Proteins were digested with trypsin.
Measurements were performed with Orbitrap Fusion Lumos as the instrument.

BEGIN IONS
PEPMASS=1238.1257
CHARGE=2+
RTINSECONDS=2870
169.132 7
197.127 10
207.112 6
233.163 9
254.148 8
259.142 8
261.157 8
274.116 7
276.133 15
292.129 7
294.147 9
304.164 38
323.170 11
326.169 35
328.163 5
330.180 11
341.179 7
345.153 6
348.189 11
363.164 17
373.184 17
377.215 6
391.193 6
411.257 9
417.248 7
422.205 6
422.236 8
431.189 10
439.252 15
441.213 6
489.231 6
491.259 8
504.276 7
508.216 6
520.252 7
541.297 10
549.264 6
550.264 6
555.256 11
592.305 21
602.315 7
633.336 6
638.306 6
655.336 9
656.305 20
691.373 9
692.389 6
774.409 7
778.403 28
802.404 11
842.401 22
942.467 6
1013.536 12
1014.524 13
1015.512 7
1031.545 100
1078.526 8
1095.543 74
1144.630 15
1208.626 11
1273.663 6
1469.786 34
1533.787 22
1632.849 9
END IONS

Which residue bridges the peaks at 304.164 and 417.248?
Observed difference: 113.084. Matching residue: leucine or isoleucine (L/I). Residue mass: 113.084.

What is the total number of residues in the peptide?
22 residues in total.

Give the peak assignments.
y2 +M(ox)K at 294.15 | y3 +F at 441.21 | y4 +N at 555.26 | y5 +T at 656.31 | y7 +SV at 842.40 | y10 +PGV at 1095.54 | y11 +I at 1208.63 | y14 +PVE at 1533.79 | b3 +GVF at 304.16 | b4 +L at 417.25 | b5 +S at 504.28 | b8 +FQY at 942.47 | y3-CH4SO at 377.22 | y4-CH4SO at 491.26 | y5-CH4SO at 592.31 | y6-CH4SO at 691.37 | y7-CH4SO at 778.40 | y10-CH4SO at 1031.55 | y10-NH3 at 1078.53 | y11-CH4SO at 1144.63 | y12-CH4SO at 1273.66 | y14-CH4SO at 1469.79 | y15-CH4SO at 1632.85 | b6-H2O at 633.34 | int(PGV) at 254.15 | int(PVE) at 326.17 | int(FLS-H2O) at 330.18 | int(PGVS) at 341.18 | int(SFQ-H2O) at 345.15 | int(FLS) at 348.19 | int(SFQ) at 363.16 | int(PVEI) at 439.25 | int(YPVE) at 489.23 | int(PGVSVT) at 541.30

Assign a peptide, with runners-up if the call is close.
GVFLSFQYPVEIPGVSVTNFM(ox)K
Probability correct: 99%
Other candidates: nothing close

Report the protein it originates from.
FeS assembly ATPase SufC (Fjoh_1182, A5FKQ6), residues 79 to 100.

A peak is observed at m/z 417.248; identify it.
m/z 417.248 = b4; the first 4 residues (GVFL), charge 1+.

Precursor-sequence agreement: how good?
m/z calculated: 1238.1351. Resulting error: -7.6 ppm.

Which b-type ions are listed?
b3, b4, b5 and b8.